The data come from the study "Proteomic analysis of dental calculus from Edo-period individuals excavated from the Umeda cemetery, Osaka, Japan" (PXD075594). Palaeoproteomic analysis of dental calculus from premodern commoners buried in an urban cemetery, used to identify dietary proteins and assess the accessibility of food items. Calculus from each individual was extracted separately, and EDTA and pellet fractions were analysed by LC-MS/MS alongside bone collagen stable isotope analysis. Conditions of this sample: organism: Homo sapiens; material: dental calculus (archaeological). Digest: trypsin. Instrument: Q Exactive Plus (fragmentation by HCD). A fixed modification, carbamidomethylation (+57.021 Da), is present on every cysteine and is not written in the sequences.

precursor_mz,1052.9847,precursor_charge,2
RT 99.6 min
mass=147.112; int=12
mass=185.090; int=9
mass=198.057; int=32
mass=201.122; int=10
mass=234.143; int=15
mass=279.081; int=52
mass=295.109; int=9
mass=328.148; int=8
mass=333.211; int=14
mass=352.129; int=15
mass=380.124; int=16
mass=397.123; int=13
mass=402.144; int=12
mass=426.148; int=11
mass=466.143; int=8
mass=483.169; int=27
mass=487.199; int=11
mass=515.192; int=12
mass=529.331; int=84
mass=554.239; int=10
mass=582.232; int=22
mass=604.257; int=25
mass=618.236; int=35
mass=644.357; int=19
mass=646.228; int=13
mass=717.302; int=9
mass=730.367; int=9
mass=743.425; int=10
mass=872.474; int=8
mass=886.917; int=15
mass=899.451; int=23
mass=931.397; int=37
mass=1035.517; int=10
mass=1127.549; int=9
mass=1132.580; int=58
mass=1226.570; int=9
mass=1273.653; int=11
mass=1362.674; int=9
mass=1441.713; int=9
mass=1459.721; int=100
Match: M(ox)MFGYPTEPYEVDPVVSK (50%) or MM(ox)FGYPTEPYEVDPVVSK (45%)
Observed mass: 2103.955 Da
Labelled peaks (best match):
- 147.112: y1
- 234.143: y2
- 333.211: y3
- 529.331: y5
- 644.357: y6
- 743.425: y7
- 872.474: y8
- 1132.580: y10
- 1362.674: y12
- 1459.721: y13
- 730.367: y13²⁺
- 279.081: b2
- 426.148: b3
- 483.169: b4
- 646.228: b5
- 1441.713: y13-H2O
- 582.232: b5-CH4SO
- 618.236: a5
- 328.148: internal-PTE
- 604.257: internal-PYEVD
- 717.302: internal-PTEPYE